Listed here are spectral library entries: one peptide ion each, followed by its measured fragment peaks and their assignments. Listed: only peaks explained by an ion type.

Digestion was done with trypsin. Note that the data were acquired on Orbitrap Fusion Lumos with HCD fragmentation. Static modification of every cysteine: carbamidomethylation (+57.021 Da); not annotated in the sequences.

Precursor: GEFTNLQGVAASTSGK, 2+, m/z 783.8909
<peaks>
[159.076, 640] (a2);
[187.071, 1214] (b2);
[204.134, 1064] (y2);
[216.097, 722] (internal TN);
[228.134, 611] (internal NL);
[231.112, 736] (internal FT-H2O);
[249.123, 1123] (internal FT);
[291.166, 2331] (y3);
[329.182, 624] (internal TNL);
[334.139, 929] (b3);
[363.166, 687] (internal FTN);
[392.213, 1861] (y4);
[417.177, 660] (b4-H2O);
[435.186, 1120] (b4);
[479.246, 3923] (y5);
[532.203, 1549] (b5-NH3);
[550.282, 2319] (y6);
[603.311, 612] (y7-H2O);
[621.320, 5795] (y7);
[644.302, 570] (b6-H2O);
[645.287, 1220] (b6-NH3);
[662.312, 1579] (b6);
[720.386, 1241] (y8);
[773.351, 539] (b7-NH3);
[777.409, 9999] (y9);
[887.457, 1293] (y10-H2O);
[888.442, 4536] (y10-NH3);
[905.467, 6713] (y10);
[1018.549, 3615] (y11);
[1132.592, 3693] (y12);
[1233.644, 1455] (y13)
</peaks>
Confidence: near certain, 99%

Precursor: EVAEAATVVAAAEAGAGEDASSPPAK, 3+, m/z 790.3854
<peaks>
[201.086, 2262] (internal AE);
[201.123, 2231] (a2);
[229.117, 808] (b2);
[272.123, 1844] (internal AEA);
[282.144, 662] (b3-H2O);
[315.202, 1565] (y3);
[411.186, 1141] (b4-H2O);
[412.254, 9999] (y4);
[482.223, 1132] (b5-H2O);
[499.286, 1533] (y5);
[586.319, 1238] (y6);
[654.307, 861] (b7-H2O);
[657.354, 1025] (y7);
[753.376, 2727] (b8-H2O);
[771.384, 1080] (b8);
[772.382, 2370] (y8);
[852.444, 717] (b9-H2O);
[870.456, 966] (b9);
[901.423, 1540] (y9);
[923.481, 729] (b10-H2O);
[941.488, 952] (b10);
[958.444, 6113] (y10);
[1012.526, 785] (b11);
[1029.481, 1822] (y11);
[1086.502, 6620] (y12);
[1157.538, 2514] (y13);
[1286.586, 1534] (y14);
[1357.621, 1066] (y15)
</peaks>
Confidence: near certain, 99%

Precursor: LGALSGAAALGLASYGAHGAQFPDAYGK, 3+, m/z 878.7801
<peaks>
[171.112, 5804] (b2);
[204.134, 3534] (y2);
[242.149, 9999] (b3);
[367.196, 3738] (y3);
[438.234, 2364] (y4);
[650.313, 6580] (y6);
[712.398, 2565] (b9);
[797.385, 2917] (y7);
[905.431, 3865] (y18++);
[905.931, 4817] (y18++ 13C);
[961.971, 4092] (y19++);
[997.488, 2186] (y20++);
[1033.007, 3237] (y21++);
[1053.498, 3705] (y10);
[1140.560, 2526] (y24++);
[1190.554, 2678] (y11);
[1318.614, 2764] (y13);
[1568.712, 4133] (y15);
[1639.748, 4221] (y16)
</peaks>
Confidence: near certain, 99%

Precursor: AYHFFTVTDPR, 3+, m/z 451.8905
<peaks>
[120.080, 1449] (F immonium);
[136.075, 288] (Y immonium);
[173.128, 254] (internal TV-CO);
[175.119, 962] (y1);
[201.123, 304] (internal TV);
[207.112, 249] (a2);
[217.081, 199] (internal TD);
[235.107, 183] (b2);
[255.144, 365] (y2-NH3);
[272.171, 9999] (y2);
[285.134, 398] (internal HF);
[301.129, 274] (internal YH);
[354.155, 290] (b3-H2O);
[372.166, 1371] (b3);
[448.197, 237] (internal YHF);
[488.246, 900] (y4);
[491.239, 261] (a4);
[519.234, 620] (b4);
[587.315, 274] (y5);
[666.302, 513] (b5);
[749.339, 994] (b6-H2O);
[767.350, 694] (b6)
</peaks>
Confidence: near certain, 99%

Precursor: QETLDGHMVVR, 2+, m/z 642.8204
<peaks>
[175.118, 2142] (y1);
[230.113, 748] (a2);
[240.097, 1045] (b2-H2O);
[241.081, 403] (b2-NH3);
[258.107, 849] (b2);
[274.187, 648] (y2);
[341.145, 463] (b3-H2O);
[342.128, 898] (b3-NH3);
[349.690, 685] (y6++);
[359.155, 366] (b3);
[373.254, 930] (y3);
[407.204, 711] (y7++);
[463.746, 593] (y8++);
[504.295, 1378] (y4);
[514.270, 2032] (y9++);
[569.254, 918] (b5-H2O);
[633.815, 6039] (p-H2O++);
[634.310, 9999] (p-NH3++);
[698.375, 3930] (y6);
[764.317, 359] (b7-NH3);
[813.402, 4389] (y7);
[895.365, 329] (b8-NH3);
[926.483, 1610] (y8);
[994.431, 388] (b9-NH3);
[1027.532, 3169] (y9);
[1092.500, 335] (b10-H2O);
[1156.573, 530] (y10)
</peaks>
Confidence: near certain, 99%